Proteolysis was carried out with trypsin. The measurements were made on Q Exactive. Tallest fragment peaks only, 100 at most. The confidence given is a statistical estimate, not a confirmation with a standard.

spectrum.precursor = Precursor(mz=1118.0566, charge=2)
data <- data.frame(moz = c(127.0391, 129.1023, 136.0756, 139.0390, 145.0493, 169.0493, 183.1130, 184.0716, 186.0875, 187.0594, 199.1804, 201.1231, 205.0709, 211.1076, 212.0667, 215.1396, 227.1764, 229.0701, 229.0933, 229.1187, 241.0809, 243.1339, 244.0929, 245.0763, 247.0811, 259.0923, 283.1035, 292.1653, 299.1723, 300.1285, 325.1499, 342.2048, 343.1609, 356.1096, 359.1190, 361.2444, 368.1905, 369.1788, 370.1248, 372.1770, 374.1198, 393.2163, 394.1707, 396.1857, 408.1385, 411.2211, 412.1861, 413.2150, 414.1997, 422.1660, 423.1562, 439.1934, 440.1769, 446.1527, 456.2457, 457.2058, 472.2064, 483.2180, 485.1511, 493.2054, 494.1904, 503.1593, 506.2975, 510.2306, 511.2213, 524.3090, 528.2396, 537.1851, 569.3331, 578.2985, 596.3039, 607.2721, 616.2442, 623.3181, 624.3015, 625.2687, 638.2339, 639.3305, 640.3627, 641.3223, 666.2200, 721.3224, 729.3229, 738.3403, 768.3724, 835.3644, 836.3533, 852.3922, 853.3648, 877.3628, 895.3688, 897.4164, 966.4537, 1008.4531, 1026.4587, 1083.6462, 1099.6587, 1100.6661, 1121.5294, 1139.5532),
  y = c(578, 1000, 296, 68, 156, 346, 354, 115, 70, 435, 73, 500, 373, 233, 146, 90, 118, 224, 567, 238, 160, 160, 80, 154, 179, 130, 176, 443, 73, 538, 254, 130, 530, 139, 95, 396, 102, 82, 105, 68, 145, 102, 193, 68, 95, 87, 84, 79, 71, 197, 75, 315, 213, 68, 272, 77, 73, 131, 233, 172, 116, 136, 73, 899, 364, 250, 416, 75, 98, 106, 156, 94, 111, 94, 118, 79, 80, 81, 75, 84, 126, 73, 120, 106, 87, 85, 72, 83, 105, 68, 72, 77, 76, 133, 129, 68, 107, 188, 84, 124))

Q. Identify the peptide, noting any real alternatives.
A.
1) EVNNALNDLLIEEEDYKTL 99%

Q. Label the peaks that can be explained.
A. immonium Y = 136.0756 | a2+ = 201.1231 | b2-H2O+ = 211.1076 | y2-H2O+ = 215.1396 | b2+ = 229.1187 | int NAL = 299.1723 | int NNA = 300.1285 | b3-H2O+ = 325.1499 | b3+ = 343.1609 | int EED-H2O = 356.1096 | y3+ = 361.2444 | int IEE = 372.1770 | int EED = 374.1198 | int EDY = 408.1385 | int NNAL = 413.2150 | int ALND = 414.1997 | b4-H2O+ = 439.1934 | b4-NH3+ = 440.1769 | int LNDL = 456.2457 | b4+ = 457.2058 | int EEED = 503.1593 | y4-H2O+ = 506.2975 | b5-H2O+ = 510.2306 | b5-NH3+ = 511.2213 | y4+ = 524.3090 | b5+ = 528.2396 | int EEDY = 537.1851 | b6-H2O+ = 623.3181 | b6-NH3+ = 624.3015 | y5+ = 639.3305 | b6+ = 641.3223 | b7-NH3+ = 738.3403 | y6+ = 768.3724 | b8-H2O+ = 852.3922 | b8-NH3+ = 853.3648 | y7+ = 897.4164 | b9-NH3+ = 966.4537 | y8-H2O+ = 1008.4531 | y8+ = 1026.4587 | y9-H2O+ = 1121.5294 | y9+ = 1139.5532

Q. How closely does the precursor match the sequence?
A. Error +1.4 ppm vs. calculated m/z 1118.0550.

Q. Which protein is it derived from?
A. Clathrin heavy chain (AA0117_g6083, A0A177DR56, Alternaria alternata), residues 1473 to 1491.

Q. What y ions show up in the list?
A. y3, y4, y5, y6, y7, y8 and y9.

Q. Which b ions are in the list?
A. b2, b3, b4, b5 and b6.